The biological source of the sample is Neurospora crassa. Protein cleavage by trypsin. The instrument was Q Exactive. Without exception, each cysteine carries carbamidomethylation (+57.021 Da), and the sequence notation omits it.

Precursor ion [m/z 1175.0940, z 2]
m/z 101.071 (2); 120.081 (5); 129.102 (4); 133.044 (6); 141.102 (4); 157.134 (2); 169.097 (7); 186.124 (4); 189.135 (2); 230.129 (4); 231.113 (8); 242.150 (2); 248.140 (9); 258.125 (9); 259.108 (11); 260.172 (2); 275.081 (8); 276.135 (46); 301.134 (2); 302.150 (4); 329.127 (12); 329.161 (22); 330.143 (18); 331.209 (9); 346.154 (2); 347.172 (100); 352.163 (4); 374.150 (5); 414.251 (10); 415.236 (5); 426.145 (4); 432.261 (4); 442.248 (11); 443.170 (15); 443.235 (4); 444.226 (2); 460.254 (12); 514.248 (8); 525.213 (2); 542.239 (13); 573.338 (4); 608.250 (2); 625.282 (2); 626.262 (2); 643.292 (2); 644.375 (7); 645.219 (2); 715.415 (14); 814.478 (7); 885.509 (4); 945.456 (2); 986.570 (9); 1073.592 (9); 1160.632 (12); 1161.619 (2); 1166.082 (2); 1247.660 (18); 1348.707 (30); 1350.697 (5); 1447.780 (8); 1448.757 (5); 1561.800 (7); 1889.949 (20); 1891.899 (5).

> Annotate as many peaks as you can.
189.135  y1
260.172  y2
331.209  y3
573.338  y5
644.375  y6
715.415  y7
814.478  y8
885.509  y9
986.570  y10
1073.592  y11
1160.632  y12
1247.660  y13
1348.707  y14
1447.780  y15
1561.800  y16
276.135  b2
347.172  b3
460.254  b4
1889.949  b19
258.125  b2-18
259.108  b2-17
329.161  b3-18
330.143  b3-17
442.248  b4-18
443.235  b4-17
101.071  a1
248.140  a2
432.261  a4
1166.082  parent-18^2
141.102  int PA-28
169.097  int PA
242.150  int AVA
275.081  int CN
329.127  int PAC
374.150  int CNV
443.170  int PACN
542.239  int PACNV
643.292  int PACNVT
120.081  F immonium
133.044  C(cam) immonium

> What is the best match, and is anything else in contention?
QFAIPACNVTSSSTAVAALEAAR(me)
Probability: 0.90
Competing matches: n/a

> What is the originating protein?
Fructose-bisphosphate aldolase (fba, P53444), residues 30 to 52.

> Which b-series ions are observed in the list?
b2, b3, b4 and b19.

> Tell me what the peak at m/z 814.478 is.
At m/z 814.478: y8, corresponding to the last 8 residues (VAALEAAR), charge 1+.

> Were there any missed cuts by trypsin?
No site was missed.